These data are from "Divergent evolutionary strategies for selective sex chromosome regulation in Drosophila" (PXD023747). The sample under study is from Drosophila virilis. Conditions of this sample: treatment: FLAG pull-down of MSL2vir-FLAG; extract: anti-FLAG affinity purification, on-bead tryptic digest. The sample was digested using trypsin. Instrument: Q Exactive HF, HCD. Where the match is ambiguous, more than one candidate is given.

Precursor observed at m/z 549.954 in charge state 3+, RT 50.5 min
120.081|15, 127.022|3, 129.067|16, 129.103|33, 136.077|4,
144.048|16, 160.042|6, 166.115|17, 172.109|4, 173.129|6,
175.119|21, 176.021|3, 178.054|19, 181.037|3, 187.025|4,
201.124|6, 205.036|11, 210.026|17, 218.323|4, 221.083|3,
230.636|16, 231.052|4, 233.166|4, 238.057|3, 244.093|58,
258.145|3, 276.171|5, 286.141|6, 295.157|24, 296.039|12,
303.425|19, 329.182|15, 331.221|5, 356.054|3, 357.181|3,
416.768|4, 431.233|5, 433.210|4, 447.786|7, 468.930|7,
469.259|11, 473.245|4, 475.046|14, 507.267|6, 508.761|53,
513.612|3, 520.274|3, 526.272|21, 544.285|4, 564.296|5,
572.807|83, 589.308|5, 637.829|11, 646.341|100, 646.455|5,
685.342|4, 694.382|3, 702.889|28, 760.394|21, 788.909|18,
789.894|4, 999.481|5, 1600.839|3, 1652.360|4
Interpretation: AGDLFKAQLDEERR
Estimated confidence: 0.99
Chemical formula: C70H114N22O24
Monoisotopic mass: 1646.8376 Da
Explained intensity: 69%
Bond coverage: 11 of 13
Protein: ATP-dependent RNA helicase (Dvir\GJ19298, B4M1G4)
Taxon: Drosophila virilis
Order not fixed by the main ion series: Q8-D10
Identified fragments: {"y10 2+": 646.341, "y9 2+": 572.807, "b3": 244.093, "y8 2+": 508.761, "y11 2+": 702.889, "y4 2+": 295.157, "y1": 175.119, "y12 2+": 760.394, "y13 3+": 526.272, "y13 2+": 788.909, "y2 2+": 166.115, "b2": 129.067, "y3 2+": 230.636, "a4": 329.182, "F immonium": 120.081, "y10-NH3 2+": 637.829, "y11 3+": 468.930, "y12 3+": 507.267, "int. GDL": 286.141, "y9-NH3 2+": 564.296, "y4": 589.308, "y8-NH3": 999.481, "y2": 331.221, "int. FK": 276.171, "p-NH3 3+": 544.285, "y7 2+": 473.245, "int. GDLF": 433.210, "y11-NH3 2+": 694.382, "b4": 357.181}